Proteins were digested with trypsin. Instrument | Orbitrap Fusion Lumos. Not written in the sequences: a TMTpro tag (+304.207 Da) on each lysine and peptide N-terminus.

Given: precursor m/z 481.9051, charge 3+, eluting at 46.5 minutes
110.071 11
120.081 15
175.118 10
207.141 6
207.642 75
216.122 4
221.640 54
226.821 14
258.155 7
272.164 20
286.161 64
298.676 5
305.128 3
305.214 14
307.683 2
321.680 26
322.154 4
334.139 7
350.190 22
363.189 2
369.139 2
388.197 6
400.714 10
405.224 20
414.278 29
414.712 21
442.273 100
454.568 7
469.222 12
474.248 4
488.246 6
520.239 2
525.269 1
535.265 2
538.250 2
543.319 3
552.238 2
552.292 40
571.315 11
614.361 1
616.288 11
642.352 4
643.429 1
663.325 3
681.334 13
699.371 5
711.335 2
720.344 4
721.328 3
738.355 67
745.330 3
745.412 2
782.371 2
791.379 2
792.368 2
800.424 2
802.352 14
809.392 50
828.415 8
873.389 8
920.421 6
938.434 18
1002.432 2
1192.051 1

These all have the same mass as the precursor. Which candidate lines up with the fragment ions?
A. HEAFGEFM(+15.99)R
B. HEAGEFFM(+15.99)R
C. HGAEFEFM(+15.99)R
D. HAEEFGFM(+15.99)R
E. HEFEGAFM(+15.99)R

The peptide is HEAGEFFM(+15.99)R (B). Count of matched b and y ions: 13 for A, 19 for B, 10 for C, 10 for D and 10 for E.

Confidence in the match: 99%
Matched peaks:
ion	m/z
y1	175.12
y2	322.15
y3	469.22
y4	616.29
y5	745.33
y6	802.35
y7	873.39
y8	1002.43
b1	442.27
b1^2	221.64
b2	571.32
b2^2	286.16
b3	642.35
b3^2	321.68
b4	699.37
b4^2	350.19
b5	828.42
b5^2	414.71
b6^2	488.25
y2-CH4SO	258.16
y2-NH3	305.13
y3-CH4SO	405.22
y4-CH4SO	552.29
y5-CH4SO	681.33
y6-CH4SO	738.36
y7-CH4SO	809.39
y8-CH4SO	938.43
a1	414.28
a2	543.32
a3	614.36
a5	800.42
GEF internal	334.14
immonium H	110.07
immonium F	120.08
intact tag	305.21